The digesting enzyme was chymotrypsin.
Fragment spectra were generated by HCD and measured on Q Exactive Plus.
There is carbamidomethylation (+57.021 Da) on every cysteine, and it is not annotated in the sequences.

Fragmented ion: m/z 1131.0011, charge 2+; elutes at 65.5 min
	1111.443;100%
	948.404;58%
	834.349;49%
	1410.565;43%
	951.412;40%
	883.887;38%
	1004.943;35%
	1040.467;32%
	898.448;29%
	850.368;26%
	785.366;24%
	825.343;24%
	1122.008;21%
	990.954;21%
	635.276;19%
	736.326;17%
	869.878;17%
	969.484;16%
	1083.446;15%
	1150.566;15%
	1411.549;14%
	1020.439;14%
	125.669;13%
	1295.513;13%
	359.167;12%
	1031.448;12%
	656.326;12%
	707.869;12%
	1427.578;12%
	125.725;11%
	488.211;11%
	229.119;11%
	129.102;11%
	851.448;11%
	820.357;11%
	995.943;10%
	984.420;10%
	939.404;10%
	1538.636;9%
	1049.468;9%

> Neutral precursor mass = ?
2259.988 Da [(m/z − 1.00728) × 2].

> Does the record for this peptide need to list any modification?
No modifications to list.

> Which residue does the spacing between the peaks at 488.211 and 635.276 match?
For a gap of 147.065, the match is phenylalanine (F), with residue mass 147.068.

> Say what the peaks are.
- 229.119: int. EV
- 359.167: b3+
- 488.211: b4+
- 635.276: b5+
- 656.326: int. PSDKEV
- 736.326: b6+
- 825.343: b14-H2O++
- 834.349: b14++
- 850.368: b7+
- 851.448: y7+
- 883.887: b15++
- 939.404: b16-H2O++
- 948.404: b16++
- 951.412: b8+
- 995.943: b17-H2O++
- 1004.943: b17++
- 1031.448: b18-H2O++
- 1040.467: b18++
- 1083.446: a9+
- 1111.443: b9+
- 1122.008: prec-H2O++
- 1150.566: y10+
- 1295.513: b11+
- 1410.565: b12+
- 1538.636: b13+

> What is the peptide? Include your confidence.
SRDEFTNTCPSDKEVEIAY (firm, 99%)

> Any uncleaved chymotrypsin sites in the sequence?
After F5; 1 in total.

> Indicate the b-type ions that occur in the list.
b3, b4, b5, b6, b7, b8, b9, b11, b12, b13, b14, b15, b16, b17 and b18.

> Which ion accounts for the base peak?
For m/z 1111.443, the assignment is b9+: the first 9 residues (SRDEFTNTC), charge 1+.